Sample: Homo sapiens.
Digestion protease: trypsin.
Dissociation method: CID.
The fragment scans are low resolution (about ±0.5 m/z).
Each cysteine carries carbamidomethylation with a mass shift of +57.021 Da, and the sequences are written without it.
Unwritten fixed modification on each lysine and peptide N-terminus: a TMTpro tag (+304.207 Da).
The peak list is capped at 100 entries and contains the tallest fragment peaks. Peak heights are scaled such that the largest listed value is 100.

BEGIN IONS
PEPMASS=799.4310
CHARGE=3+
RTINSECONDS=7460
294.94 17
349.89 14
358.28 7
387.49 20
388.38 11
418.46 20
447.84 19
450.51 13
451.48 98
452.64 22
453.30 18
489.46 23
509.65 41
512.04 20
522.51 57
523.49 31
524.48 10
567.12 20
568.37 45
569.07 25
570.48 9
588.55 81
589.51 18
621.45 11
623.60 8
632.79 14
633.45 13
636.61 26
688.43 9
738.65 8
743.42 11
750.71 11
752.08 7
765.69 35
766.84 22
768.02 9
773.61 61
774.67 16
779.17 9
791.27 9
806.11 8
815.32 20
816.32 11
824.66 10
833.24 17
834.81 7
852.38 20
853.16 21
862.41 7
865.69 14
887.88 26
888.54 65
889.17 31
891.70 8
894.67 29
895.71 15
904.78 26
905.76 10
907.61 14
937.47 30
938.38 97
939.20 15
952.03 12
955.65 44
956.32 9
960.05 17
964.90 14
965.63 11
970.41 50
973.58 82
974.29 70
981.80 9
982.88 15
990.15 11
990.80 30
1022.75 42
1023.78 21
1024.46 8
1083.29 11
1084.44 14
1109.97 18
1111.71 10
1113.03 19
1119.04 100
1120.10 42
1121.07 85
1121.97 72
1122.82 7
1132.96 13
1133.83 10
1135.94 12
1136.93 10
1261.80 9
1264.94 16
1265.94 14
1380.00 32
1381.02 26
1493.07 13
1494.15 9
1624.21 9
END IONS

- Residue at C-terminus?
  K (lysine).

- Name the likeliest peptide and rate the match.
  LAFEEQLEDLMGQHK [99%]

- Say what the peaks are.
  451.48 y1, 973.58 b14^2+, 588.55 y2, 773.61 y4, 568.37 b7^2+, 1022.75 b6, 509.65 y6^2+, 765.69 b4, 1380.00 b9, 894.67 b5, 636.61 b3, 904.78 y5, 1381.02 b9 13C, 489.46 b2, 766.84 b4 13C, 452.64 y1 13C, 1023.78 b6 13C, 418.46 b1, 567.12 y7^2+, 387.49 y4^2+, 589.51 y2 13C, 294.94 y2^2+, 1264.94 b8, 774.67 y4 13C, 895.71 b5 13C, 1265.94 b8 13C, 1493.07 b10, 1135.94 b7, 990.15 y14^2+, 905.76 y5 13C, 1136.93 b7 13C, 1494.15 b10 13C, 1261.80 y8, 752.08 y10^2+

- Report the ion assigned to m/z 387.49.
  The peak at m/z 387.49 is y4^2+: the last 4 residues (GQHK), charge 2+.